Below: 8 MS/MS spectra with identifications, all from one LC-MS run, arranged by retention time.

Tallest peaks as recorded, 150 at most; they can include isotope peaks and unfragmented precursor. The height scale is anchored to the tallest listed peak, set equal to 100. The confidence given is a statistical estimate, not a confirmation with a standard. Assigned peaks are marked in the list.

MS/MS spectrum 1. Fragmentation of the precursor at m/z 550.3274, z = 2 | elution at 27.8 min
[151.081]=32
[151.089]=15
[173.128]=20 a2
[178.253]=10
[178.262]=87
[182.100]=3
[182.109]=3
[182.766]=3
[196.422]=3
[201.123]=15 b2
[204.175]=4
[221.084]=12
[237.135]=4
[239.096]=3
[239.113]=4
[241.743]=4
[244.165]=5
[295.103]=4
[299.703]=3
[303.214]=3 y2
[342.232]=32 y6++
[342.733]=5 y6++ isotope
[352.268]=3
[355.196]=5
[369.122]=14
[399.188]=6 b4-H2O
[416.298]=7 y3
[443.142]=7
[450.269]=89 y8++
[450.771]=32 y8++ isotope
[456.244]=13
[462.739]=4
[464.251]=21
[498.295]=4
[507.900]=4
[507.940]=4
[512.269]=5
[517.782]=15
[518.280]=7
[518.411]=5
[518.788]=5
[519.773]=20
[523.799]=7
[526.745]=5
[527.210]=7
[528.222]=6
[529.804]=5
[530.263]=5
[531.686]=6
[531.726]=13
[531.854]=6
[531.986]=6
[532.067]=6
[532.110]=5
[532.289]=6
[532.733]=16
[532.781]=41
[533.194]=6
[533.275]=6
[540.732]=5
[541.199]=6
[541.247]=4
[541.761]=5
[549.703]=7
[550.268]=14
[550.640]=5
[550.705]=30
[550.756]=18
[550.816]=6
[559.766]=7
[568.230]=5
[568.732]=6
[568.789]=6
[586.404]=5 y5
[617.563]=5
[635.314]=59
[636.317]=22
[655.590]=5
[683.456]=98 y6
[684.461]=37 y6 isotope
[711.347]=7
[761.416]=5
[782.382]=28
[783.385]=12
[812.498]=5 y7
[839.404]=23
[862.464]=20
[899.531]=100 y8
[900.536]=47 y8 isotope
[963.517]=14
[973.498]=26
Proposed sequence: TVSEPAVIKR (prob. 99%)
Mods: none | Mass error: +0.5 ppm | Taxon: Homo sapiens | Residues whose order the peaks leave open: T1-V2, A6-V7, K9-R10

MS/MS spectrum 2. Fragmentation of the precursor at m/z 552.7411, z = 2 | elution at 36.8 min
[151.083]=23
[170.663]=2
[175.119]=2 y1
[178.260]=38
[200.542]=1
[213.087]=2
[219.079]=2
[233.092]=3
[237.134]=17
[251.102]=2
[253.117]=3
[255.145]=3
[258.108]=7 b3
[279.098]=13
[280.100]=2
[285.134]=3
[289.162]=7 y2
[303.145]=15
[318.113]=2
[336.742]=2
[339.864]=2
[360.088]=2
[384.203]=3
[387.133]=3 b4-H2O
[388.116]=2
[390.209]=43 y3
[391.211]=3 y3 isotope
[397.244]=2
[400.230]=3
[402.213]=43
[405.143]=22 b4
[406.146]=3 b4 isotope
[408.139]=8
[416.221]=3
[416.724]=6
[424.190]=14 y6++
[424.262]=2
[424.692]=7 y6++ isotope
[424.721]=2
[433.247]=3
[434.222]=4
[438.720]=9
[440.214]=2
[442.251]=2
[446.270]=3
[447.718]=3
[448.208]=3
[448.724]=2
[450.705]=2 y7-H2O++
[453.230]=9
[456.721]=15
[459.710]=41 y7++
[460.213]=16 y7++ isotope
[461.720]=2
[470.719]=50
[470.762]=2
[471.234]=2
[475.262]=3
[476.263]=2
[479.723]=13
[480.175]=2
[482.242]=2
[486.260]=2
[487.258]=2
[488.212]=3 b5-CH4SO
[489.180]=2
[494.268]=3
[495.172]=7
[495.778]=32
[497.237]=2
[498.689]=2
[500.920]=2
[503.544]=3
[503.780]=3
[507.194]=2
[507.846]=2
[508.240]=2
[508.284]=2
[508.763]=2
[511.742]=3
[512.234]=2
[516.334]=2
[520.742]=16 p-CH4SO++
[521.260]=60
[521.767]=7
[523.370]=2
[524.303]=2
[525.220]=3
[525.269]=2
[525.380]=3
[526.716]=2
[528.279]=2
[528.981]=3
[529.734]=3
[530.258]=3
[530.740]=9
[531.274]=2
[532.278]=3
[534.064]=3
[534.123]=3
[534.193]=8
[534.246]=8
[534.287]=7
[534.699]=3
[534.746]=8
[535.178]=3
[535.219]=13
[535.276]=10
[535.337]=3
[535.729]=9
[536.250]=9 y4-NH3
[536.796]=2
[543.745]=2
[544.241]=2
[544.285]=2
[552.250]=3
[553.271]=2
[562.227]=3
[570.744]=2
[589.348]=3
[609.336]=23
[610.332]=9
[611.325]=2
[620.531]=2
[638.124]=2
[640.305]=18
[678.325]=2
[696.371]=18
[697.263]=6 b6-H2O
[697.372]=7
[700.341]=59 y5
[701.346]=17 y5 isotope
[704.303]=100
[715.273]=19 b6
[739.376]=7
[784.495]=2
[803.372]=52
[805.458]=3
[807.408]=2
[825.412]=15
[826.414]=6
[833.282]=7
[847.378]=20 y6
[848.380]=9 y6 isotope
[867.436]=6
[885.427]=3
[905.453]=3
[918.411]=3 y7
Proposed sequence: DAAM(+15.99)FYTNR (prob. 99%)
Mods: oxidation on M4 | Mass error: -2.7 ppm | Taxon: Homo sapiens | Residues whose order the peaks leave open: D1-A2, F5-Y6

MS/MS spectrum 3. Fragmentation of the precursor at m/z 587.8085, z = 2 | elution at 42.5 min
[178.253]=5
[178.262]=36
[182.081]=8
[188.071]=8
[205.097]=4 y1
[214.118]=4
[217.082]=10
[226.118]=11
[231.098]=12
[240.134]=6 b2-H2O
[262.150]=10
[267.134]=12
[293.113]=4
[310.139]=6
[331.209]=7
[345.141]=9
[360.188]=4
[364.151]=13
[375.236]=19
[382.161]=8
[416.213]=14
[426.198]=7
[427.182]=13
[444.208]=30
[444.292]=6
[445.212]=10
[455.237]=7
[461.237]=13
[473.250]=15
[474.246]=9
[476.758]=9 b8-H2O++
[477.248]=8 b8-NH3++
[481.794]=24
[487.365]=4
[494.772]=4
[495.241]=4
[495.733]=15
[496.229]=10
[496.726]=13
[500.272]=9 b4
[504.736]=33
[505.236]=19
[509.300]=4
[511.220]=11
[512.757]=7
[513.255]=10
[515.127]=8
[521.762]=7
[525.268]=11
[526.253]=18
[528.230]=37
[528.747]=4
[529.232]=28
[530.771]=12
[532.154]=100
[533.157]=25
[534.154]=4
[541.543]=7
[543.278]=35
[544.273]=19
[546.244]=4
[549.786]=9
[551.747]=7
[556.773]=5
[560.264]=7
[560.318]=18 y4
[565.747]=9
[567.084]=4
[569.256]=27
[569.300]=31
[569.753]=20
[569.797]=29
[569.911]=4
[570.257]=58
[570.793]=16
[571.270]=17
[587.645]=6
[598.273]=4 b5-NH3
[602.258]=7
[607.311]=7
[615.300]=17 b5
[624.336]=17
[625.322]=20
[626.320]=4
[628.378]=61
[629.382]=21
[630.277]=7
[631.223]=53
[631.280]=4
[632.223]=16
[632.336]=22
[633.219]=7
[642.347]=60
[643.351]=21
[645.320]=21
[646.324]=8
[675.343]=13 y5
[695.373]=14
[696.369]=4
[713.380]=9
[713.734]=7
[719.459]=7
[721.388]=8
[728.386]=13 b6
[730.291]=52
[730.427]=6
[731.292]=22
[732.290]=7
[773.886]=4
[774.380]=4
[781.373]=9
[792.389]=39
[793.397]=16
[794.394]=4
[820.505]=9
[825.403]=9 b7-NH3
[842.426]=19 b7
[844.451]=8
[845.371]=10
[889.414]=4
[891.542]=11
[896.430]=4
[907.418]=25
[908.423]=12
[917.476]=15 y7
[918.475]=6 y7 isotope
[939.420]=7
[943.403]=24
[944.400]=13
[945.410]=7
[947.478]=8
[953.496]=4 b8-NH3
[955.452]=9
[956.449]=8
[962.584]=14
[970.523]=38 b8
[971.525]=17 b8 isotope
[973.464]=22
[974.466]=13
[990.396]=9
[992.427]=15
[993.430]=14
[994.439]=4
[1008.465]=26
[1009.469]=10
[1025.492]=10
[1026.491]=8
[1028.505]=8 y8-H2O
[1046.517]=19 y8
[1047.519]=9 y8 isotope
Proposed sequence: KELEDLNKW (prob. 90%)
Mods: none | Mass error: -0.5 ppm | Taxon: Homo sapiens | Residues whose order the peaks leave open: L3-E4

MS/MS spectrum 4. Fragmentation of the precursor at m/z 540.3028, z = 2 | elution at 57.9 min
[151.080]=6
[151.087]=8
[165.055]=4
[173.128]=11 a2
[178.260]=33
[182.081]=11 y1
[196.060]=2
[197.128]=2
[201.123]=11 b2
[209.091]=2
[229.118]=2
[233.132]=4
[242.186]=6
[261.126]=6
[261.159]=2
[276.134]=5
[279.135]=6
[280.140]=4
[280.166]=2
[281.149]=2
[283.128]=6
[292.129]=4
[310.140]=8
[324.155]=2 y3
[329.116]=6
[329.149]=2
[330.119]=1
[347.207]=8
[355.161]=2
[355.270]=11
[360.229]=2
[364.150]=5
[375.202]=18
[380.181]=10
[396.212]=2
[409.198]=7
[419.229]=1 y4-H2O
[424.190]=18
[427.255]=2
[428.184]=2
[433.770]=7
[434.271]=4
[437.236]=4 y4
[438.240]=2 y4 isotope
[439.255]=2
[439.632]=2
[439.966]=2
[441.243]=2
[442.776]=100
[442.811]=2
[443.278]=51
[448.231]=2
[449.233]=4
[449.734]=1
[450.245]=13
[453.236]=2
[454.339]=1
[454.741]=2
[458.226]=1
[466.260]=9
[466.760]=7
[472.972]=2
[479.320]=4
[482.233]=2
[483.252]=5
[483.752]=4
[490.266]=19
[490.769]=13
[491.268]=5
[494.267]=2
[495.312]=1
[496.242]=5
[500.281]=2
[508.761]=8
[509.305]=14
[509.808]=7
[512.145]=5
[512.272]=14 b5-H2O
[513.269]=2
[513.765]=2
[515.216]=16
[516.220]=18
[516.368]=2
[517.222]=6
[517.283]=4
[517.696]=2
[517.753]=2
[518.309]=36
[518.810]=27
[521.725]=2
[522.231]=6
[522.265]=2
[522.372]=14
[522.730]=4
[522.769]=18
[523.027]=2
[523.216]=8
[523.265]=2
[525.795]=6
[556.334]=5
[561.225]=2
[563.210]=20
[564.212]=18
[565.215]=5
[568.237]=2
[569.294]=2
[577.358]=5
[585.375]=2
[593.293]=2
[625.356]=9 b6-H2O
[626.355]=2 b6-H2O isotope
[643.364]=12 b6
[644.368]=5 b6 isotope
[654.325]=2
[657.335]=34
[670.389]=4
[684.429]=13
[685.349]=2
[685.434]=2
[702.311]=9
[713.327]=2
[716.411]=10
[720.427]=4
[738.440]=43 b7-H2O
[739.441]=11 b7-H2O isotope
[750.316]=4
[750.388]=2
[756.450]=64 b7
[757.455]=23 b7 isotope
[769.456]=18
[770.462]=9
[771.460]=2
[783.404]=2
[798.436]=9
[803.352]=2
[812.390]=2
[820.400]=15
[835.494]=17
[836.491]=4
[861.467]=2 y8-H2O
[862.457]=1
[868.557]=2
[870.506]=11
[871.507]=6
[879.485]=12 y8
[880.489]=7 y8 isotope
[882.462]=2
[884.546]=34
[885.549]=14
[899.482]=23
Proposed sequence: SLLTDIIAAY (prob. 90%)
Mods: none | Mass error: +0.0 ppm | Taxon: Homo sapiens | Residues whose order the peaks leave open: S1-L2, L3-I6

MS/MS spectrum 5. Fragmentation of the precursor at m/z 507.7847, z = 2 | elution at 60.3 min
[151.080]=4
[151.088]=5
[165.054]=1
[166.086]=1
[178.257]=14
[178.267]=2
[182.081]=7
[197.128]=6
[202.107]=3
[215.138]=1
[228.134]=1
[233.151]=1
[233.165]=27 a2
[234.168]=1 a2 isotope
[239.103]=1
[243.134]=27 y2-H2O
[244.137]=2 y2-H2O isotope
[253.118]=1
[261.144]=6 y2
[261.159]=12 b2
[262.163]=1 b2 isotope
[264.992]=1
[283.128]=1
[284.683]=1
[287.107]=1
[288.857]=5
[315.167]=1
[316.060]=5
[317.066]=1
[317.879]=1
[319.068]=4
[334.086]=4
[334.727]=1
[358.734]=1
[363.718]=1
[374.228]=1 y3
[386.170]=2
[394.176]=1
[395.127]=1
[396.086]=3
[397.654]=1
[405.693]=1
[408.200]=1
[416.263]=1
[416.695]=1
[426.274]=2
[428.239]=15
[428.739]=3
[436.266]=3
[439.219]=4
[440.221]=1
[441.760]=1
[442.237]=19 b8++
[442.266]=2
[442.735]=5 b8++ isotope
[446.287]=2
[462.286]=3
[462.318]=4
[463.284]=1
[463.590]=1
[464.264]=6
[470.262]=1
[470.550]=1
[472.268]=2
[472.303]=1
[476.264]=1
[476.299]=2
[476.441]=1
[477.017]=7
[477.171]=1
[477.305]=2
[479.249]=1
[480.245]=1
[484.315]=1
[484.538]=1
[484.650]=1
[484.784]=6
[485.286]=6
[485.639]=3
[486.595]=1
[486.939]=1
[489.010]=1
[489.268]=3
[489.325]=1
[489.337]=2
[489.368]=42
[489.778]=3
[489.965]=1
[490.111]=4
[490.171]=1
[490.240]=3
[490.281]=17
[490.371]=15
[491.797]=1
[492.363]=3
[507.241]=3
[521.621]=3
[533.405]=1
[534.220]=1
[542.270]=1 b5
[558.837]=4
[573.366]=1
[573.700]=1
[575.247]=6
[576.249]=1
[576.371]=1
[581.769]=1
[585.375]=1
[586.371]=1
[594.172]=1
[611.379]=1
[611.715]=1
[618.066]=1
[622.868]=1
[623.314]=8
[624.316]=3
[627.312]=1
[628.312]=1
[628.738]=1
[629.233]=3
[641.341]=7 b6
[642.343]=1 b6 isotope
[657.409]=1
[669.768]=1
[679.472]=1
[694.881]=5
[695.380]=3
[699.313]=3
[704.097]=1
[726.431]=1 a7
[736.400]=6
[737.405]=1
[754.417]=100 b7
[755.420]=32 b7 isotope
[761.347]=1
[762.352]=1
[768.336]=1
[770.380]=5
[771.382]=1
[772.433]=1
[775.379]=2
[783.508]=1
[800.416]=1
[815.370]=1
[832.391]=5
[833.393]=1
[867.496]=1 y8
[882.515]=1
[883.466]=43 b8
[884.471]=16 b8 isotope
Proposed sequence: FIGSHVIEL (prob. 95%)
Mods: none | Mass error: +0.3 ppm | Taxon: Homo sapiens | Residues whose order the peaks leave open: G3-H5

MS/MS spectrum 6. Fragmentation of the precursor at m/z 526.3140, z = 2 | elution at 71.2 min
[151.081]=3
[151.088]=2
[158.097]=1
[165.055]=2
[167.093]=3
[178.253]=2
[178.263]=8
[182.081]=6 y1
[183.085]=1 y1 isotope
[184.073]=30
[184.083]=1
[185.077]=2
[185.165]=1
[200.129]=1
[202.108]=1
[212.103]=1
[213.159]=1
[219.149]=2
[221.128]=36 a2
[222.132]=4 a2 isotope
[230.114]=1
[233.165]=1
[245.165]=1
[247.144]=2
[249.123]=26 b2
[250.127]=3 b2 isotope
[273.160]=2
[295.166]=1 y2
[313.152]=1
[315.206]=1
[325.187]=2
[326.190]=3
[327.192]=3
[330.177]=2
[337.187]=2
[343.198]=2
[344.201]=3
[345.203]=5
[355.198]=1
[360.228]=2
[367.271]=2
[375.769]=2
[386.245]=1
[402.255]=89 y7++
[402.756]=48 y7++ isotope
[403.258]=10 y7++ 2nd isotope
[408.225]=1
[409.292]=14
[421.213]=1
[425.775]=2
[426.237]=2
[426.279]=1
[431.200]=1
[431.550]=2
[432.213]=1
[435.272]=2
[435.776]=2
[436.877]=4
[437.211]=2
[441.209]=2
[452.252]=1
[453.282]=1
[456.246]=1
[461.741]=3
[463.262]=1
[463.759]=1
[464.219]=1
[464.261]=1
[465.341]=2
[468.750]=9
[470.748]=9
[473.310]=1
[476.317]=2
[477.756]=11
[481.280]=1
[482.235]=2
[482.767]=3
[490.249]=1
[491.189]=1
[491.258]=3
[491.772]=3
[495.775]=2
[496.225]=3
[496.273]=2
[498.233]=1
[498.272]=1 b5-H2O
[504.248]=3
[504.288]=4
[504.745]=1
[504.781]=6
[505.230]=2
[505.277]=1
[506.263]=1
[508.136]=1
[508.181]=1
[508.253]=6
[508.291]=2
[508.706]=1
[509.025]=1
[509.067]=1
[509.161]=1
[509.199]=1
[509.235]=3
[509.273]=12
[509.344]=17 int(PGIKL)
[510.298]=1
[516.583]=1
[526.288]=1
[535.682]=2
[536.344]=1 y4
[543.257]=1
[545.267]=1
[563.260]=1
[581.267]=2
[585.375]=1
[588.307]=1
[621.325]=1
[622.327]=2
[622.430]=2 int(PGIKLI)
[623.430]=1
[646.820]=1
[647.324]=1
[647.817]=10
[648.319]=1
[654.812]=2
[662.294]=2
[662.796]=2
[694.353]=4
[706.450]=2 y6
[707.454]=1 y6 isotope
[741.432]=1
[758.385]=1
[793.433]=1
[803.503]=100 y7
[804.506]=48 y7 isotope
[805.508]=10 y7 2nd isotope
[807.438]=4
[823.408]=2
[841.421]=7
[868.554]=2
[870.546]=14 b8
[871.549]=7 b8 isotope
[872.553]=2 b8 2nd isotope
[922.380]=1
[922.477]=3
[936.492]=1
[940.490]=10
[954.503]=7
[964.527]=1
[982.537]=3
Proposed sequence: TFPGIKLIY (prob. 99%)
Mods: none | Mass error: +2.0 ppm | Residues whose order the peaks leave open: T1-F2, G4-I5, K6-L7

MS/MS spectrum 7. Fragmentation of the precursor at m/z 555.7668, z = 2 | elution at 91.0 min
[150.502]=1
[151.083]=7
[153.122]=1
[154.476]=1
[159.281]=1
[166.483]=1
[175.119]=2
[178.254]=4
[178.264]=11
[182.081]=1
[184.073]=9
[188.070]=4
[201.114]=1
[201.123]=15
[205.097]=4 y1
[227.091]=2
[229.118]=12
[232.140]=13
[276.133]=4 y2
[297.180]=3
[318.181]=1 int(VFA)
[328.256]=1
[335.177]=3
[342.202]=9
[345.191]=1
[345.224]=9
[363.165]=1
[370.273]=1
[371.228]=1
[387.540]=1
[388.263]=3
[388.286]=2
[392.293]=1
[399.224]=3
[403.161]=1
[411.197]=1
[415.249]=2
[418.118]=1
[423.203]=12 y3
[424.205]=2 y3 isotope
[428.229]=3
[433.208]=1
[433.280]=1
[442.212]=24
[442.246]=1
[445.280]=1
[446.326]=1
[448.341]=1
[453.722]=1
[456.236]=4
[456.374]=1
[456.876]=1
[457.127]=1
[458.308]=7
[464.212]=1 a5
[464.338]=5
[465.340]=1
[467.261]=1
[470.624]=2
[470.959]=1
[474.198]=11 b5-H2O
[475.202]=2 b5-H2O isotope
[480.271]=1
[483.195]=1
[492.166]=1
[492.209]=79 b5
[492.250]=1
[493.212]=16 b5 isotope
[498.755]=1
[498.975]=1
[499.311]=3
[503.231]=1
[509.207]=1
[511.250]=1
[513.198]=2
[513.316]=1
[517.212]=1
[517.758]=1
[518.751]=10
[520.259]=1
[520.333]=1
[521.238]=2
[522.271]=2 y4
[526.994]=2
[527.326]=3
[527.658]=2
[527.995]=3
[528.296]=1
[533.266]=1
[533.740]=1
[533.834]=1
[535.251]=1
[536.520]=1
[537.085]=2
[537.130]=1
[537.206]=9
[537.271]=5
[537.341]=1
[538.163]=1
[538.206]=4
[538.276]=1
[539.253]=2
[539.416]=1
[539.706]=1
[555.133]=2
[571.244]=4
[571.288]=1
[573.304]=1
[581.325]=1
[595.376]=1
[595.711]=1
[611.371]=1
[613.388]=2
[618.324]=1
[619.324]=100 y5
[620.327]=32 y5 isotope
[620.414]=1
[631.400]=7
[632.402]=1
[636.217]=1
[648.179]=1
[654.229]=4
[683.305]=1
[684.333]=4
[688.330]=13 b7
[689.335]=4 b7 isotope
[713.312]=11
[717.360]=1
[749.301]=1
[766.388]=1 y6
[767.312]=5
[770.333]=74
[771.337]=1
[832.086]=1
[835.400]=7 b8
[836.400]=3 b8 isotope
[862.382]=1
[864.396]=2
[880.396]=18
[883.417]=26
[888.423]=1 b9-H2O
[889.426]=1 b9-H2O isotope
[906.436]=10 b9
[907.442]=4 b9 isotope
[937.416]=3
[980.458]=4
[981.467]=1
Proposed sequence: AESGFPVFAW (prob. 99%)
Mods: none | Mass error: +0.8 ppm | Taxon: Homo sapiens | Residues whose order the peaks leave open: A1-G4

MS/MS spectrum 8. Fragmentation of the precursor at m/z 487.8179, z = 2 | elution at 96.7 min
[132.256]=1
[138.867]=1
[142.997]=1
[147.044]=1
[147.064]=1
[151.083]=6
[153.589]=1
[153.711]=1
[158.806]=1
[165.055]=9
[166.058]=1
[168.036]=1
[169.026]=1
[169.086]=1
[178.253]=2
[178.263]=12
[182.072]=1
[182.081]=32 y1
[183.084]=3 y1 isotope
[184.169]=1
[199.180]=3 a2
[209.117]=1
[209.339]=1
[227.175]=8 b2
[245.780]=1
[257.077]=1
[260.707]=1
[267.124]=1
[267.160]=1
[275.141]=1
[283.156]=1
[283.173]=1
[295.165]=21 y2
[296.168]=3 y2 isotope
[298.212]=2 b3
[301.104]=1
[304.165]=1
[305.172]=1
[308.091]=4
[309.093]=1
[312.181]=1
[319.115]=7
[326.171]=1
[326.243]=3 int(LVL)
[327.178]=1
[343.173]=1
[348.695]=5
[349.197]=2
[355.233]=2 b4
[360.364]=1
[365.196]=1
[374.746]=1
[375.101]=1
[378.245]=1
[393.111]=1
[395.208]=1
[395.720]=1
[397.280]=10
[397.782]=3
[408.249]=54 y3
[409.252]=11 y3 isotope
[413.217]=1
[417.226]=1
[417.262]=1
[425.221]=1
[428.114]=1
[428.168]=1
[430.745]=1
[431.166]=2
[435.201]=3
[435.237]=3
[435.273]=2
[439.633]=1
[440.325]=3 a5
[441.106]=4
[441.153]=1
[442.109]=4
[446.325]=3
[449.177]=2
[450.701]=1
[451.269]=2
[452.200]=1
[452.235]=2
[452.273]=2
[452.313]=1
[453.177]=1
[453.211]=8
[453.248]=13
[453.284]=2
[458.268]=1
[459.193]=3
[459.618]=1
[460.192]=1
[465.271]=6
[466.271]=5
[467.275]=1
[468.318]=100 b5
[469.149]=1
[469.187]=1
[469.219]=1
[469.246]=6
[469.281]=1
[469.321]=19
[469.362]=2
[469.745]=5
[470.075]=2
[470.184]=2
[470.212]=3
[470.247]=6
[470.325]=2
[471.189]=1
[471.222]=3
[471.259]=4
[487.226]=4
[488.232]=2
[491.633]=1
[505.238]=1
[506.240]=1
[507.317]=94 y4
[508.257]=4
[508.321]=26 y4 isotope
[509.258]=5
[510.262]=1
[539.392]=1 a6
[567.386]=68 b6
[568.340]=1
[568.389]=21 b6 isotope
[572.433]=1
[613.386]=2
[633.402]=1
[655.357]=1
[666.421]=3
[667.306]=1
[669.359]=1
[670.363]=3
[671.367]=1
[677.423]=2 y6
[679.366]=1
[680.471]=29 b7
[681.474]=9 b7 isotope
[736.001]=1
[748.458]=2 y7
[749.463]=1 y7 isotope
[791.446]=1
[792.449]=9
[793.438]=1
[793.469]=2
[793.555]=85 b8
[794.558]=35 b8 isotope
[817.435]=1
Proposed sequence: LLAGLVLLY (prob. 99%)
Mods: none | Mass error: +0.0 ppm | Taxon: Homo sapiens | Residues whose order the peaks leave open: none
Likely interfering peptide: GVFGFGLLY, charge 2, m/z 486.76; its peaks: 304.165 b3; 465.271 y4; 508.257 b5; 669.359 y6; 791.446 b8

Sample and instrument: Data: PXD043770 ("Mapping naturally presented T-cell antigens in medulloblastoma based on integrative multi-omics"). The sample is from Homo sapiens. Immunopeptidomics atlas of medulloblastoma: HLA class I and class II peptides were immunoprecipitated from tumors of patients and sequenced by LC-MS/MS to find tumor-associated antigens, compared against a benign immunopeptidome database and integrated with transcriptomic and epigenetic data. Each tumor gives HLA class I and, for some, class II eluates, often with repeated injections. Conditions of this sample: material: brain tumor tissue; clinical group: medulloblastoma; extract: HLA class I immunoprecipitation (W6/32). Keep in mind that nobody digested this sample with a protease before measuring it. Which instrument and fragmentation? Orbitrap Fusion Lumos and CID.